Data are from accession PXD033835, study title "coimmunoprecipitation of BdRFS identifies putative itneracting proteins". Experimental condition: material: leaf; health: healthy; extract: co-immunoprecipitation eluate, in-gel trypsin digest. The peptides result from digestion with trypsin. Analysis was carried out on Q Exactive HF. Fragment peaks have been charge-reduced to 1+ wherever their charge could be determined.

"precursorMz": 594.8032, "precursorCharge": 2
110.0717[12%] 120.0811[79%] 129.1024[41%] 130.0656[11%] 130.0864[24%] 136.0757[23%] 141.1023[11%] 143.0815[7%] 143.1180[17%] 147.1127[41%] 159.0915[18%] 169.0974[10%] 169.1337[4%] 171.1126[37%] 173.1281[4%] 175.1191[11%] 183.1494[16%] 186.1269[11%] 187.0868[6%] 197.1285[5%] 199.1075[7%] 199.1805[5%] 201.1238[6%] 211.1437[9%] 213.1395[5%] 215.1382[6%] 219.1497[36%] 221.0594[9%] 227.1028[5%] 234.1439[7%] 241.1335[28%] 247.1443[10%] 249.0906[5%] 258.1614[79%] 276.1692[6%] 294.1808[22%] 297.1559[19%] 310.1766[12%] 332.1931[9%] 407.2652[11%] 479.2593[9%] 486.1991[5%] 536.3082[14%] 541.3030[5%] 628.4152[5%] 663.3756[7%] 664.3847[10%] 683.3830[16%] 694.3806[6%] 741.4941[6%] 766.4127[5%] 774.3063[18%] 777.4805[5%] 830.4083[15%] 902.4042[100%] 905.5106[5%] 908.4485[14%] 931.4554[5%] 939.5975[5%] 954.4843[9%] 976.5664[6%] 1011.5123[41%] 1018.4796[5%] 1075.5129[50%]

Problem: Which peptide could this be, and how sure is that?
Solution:
* IGSTM(ox)FELFK (confidence 99%)

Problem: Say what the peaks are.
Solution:
imm. F 120.0811
y9 1075.5129
y1-H2O 129.1024
y9-CH4SO 1011.5123
y1 147.1127
b2 171.1126
y1-NH3 130.0864
y2 294.1808
a2 143.1180
y6 830.4083
y4 536.3082
y3 407.2652
y2-H2O 276.1692
y7 931.4554
y6-CH4SO 766.4127

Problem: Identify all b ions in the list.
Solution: b2.

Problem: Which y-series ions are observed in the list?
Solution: y1, y2, y3, y4, y6, y7 and y9.